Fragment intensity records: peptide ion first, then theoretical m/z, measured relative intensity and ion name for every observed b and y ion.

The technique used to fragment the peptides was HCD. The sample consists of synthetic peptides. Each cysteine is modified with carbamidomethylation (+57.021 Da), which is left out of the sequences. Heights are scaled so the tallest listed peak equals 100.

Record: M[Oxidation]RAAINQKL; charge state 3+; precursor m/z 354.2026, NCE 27
```text
(132.1019 3) "y1"
(188.0941 4) "b3++"
(223.6126 5) "b4++"
(251.6528 1) "y4++"
(260.1969 16) "y2"
(304.1438 4) "b2"
(308.1949 1) "y5++"
(375.1809 17) "b3"
(388.2554 3) "y3"
(446.2180 100) "b4"
(502.2984 27) "y4"
(559.3021 11) "b5"
(615.3824 1) "y5"
(673.3450 2) "b6"
(801.4036 1) "b7"
```

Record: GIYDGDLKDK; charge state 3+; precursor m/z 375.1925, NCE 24
```text
(147.1128 21) "y1"
(171.1128 29) "b2"
(252.1630 13) "y4++"
(262.1397 15) "y2"
(338.1872 86) "y6++"
(390.2347 17) "y3"
(395.7007 34) "y7++"
(477.2324 100) "y8++"
(503.3188 25) "y4"
(618.3457 7) "y5"
(675.3672 85) "y6"
(790.3941 70) "y7"
```

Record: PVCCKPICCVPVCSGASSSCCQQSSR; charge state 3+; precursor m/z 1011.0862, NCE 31
```text
(175.1190 15) "y1"
(197.1284 61) "b2"
(262.1510 13) "y2"
(349.1830 41) "y3"
(357.1591 62) "b3"
(477.2416 21) "y4"
(517.1898 22) "b4"
(588.2451 36) "b9++"
(605.3002 18) "y5"
(637.7792 50) "b10++"
(645.2847 49) "b5"
(686.3057 18) "b11++"
(742.3375 36) "b6"
(765.3308 40) "y6"
(781.2930 28) "y14++"
(855.4216 26) "b7"
(879.3536 100) "y16++"
(925.3615 38) "y7"
(1012.3935 60) "y8"
(1099.4255 69) "y9"
(1186.4575 75) "y10"
(1257.4946 36) "y11"
(1274.5513 88) "b10"
(1314.5161 69) "y12"
(1401.5481 67) "y13"
(1470.6725 24) "b12"
(1561.5789 77) "y14"
(1757.7000 64) "y16"
```

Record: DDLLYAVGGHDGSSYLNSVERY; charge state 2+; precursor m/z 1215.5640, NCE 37
```text
(182.0812 2) "y1"
(231.0612 18) "b2"
(338.1823 15) "y2"
(344.1452 100) "b3"
(457.2293 38) "b4"
(467.2249 7) "y3"
(566.2933 5) "y4"
(620.2926 9) "b5"
(653.3253 9) "y5"
(691.3297 5) "b6"
(763.8472 10) "y13++"
(767.3682 12) "y6"
(820.8686 5) "y15++"
(870.4028 5) "y16++"
(880.4523 11) "y7"
(905.9214 5) "y17++"
(1043.5156 5) "y8"
(1130.5476 6) "y9"
(1217.5797 4) "y10"
(1274.6012 30) "y11"
(1389.6281 12) "y12"
(1640.7300 4) "y15"
```

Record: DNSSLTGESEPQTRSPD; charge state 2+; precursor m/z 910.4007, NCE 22
```text
(230.0771 5) "b2"
(231.0975 40) "y2"
(317.1092 4) "b3"
(318.1296 16) "y3"
(404.1412 6) "b4"
(474.2307 14) "y4"
(517.2253 9) "b5"
(573.2571 1) "y10++"
(575.2784 13) "y5"
(618.2729 15) "b6"
(652.2917 2) "y12++"
(675.2944 3) "b7"
(703.3369 2) "y6"
(708.8337 5) "y13++"
(751.8395 3) "b14++"
(752.3497 7) "y14++"
(795.3555 15) "b15++"
(795.8657 17) "y15++"
(800.3897 100) "y7"
(804.3370 15) "b8"
(843.8819 4) "b16++"
(852.8872 2) "y16++"
(891.3690 6) "b9"
(929.4323 14) "y8"
(1016.4644 32) "y9"
(1020.4116 20) "b10"
(1117.4644 1) "b11"
(1145.5070 8) "y10"
(1202.5284 32) "y11"
(1245.5229 3) "b12"
(1303.5760 31) "y12"
(1346.5707 3) "b13"
(1416.6602 4) "y13"
(1502.6718 6) "b14"
(1503.6921 4) "y14"
(1589.7037 12) "b15"
(1590.7242 6) "y15"
```

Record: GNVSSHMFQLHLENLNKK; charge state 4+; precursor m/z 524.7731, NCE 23
```text
(147.1128 2) "y1"
(172.0717 24) "b2"
(271.1401 6) "b3"
(308.6925 1) "y5++"
(358.1721 1) "b4"
(389.2507 1) "y3"
(429.7558 1) "y7++"
(461.9296 1) "y11+++"
(494.2383 1) "b13+++"
(498.2853 2) "y8++"
(502.3347 1) "y4"
(505.6098 1) "y12+++"
(551.2961 7) "y13+++"
(554.8273 2) "y9++"
(580.3068 31) "y14+++"
(609.3174 100) "y15+++"
(616.3777 1) "y5"
(618.8566 1) "y10++"
(642.3403 80) "y16+++"
(680.3546 2) "y17+++"
(692.3908 5) "y11++"
(757.9110 3) "y12++"
(858.5043 1) "y7"
```